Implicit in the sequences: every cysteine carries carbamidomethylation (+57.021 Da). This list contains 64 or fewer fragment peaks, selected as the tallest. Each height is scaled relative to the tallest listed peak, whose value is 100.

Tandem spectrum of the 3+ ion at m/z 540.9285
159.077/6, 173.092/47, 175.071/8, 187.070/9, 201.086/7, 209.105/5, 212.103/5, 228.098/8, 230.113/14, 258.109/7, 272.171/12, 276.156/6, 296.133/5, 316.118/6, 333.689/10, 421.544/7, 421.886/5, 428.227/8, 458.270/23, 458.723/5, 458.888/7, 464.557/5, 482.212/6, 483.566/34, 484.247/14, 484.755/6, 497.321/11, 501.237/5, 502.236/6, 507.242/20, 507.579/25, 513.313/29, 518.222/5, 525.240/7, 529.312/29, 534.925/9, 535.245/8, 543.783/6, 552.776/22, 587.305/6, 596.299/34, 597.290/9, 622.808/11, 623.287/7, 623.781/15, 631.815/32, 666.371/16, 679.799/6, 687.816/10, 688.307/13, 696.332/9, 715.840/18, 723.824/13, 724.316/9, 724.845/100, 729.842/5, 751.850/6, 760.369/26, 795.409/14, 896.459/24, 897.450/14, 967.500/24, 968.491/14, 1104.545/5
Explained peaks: 159.077 [int(AS)]; 173.092 [b2]; 187.070 [int(GE)]; 201.086 [int(EA)]; 209.105 [int(HA)]; 212.103 [b3-H2O]; 230.113 [b3]; 258.109 [int(AGE)]; 272.171 [y2]; 296.133 [int(ASH)]; 333.689 [y6(2+)]; 458.270 [y4]; 464.557 [y13(3+)]; 483.566 [y14(3+)]; 484.247 [y9(2+)]; 507.242 [y15(3+)]; 507.579 [y15(3+) 13C]; 529.312 [y5]; 534.925 [precursor-H2O(3+)]; 535.245 [precursor-NH3(3+)]; 543.783 [y10-H2O(2+)]; 552.776 [y10(2+)]; 596.299 [y11(2+)]; 622.808 [y12-H2O(2+)]; 631.815 [y12(2+)]; 666.371 [y6]; 687.816 [y13-NH3(2+)]; 696.332 [y13(2+)]; 715.840 [y14-H2O(2+)]; 723.824 [b15(2+)]; 724.845 [y14(2+)]; 751.850 [y15-NH3(2+)]; 760.369 [y15(2+)]; 795.409 [y7]; 896.459 [y8]; 967.500 [y9]; 1104.545 [y10]
Suggested sequence: TAGEASHATEHASVPR
Confidence: very high
Close rivals: none close
Elemental formula: C66H105N23O25 | Theoretical neutral mass: 1619.7652 Da | Mass error: -0.9 ppm | Intensity explained: 74% | Bond coverage: 14 of 15 | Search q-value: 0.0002 | Source protein: Golgin subfamily A member 5 (Golga5, G3I1H4) | Residues: 90-105 | Organism: Cricetulus griseus | Residues the ladder does not order: S13-V14

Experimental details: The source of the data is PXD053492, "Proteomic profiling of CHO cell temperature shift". The biological material was derived from Cricetulus griseus. Proteins were subjected to digestion with trypsin. MS/MS on Orbitrap Eclipse, fragmentation by HCD.